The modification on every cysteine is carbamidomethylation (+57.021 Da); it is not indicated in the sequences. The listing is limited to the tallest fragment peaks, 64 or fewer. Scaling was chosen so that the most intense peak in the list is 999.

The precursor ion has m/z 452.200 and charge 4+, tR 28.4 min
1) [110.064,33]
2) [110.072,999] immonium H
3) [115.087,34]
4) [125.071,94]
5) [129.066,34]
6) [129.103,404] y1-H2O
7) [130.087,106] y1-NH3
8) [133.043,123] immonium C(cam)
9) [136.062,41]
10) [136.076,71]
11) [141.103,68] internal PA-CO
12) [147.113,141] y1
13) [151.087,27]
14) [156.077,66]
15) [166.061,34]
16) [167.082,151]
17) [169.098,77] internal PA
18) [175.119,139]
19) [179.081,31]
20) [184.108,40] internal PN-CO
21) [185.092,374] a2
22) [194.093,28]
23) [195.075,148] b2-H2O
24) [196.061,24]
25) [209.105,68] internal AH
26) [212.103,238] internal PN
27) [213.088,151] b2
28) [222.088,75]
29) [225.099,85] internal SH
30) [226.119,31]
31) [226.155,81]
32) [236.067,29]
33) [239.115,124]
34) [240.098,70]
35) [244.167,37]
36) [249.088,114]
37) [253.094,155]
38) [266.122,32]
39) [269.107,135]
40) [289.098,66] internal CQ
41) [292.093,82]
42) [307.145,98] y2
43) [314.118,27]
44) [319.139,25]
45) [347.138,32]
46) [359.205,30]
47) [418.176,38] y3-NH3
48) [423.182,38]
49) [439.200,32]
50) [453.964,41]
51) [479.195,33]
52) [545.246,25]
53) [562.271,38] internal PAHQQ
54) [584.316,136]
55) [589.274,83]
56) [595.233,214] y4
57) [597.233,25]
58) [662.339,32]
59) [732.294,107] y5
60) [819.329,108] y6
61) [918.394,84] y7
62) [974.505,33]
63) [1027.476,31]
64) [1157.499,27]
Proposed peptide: DPNPAHQQVSHCQCK
Certainty: confident
Other contenders: n/a
Source protein: Protein tyrosine phosphatase domain-containing protein 1 (PTPDC1, A2A3K4); Stretches of unproven order: D1-P2, N3-Q8, C12-Q13

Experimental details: The sample is from Homo sapiens. Conditions of this sample: strain: HEK293T; material: cells; method: Q Exactive, data-dependent MS/MS. Protein digestion was performed with trypsin. Fragmentation used: HCD.